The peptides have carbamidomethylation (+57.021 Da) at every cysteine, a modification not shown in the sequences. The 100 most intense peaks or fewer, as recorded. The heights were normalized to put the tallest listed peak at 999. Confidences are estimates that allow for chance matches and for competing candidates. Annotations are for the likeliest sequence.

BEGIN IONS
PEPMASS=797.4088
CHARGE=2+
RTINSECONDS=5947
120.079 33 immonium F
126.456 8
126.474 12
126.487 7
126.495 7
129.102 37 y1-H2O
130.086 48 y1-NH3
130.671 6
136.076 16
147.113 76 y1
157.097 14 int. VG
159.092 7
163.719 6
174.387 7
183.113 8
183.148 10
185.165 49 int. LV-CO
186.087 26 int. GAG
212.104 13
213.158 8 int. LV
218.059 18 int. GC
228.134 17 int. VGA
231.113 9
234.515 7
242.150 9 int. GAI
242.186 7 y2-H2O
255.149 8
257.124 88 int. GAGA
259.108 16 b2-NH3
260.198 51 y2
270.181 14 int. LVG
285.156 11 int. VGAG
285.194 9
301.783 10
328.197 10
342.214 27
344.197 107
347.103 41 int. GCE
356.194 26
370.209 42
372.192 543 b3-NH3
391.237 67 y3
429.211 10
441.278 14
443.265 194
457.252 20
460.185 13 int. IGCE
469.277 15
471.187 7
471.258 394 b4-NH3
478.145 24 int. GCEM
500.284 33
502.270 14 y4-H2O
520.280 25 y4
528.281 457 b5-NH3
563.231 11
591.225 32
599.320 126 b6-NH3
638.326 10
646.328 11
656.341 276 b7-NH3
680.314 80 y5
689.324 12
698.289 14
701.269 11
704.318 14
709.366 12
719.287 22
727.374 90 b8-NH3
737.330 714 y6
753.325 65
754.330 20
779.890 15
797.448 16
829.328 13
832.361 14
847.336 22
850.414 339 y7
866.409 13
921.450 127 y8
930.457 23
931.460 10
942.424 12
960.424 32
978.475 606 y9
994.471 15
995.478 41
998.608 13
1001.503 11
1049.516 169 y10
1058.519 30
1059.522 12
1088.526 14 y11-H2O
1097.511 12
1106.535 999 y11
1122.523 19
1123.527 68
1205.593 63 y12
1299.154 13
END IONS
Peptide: QFLVGAGAIGCEMLK (almost certain, 99%)
Modified residues: only the fixed ones
Precursor error: -1.5 ppm
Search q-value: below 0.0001
Source protein: Ubiquitin-activating enzyme E1 1 (SMACR_01774, A0A8S9A3E3)
Residues: 446-460
Species: Sordaria macrospora
Order not shown by the fragments: Q1-L3

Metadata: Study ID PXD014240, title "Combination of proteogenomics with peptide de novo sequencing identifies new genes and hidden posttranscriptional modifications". Taxon: Sordaria macrospora. Experimental condition: strain: R19027 (wild type); genotype: wild type; genome: PRJNA391581; material: mycelium; time: 7 days; medium: BMM liquid medium; method: trypsin digestion, pH 8. The digestion used trypsin.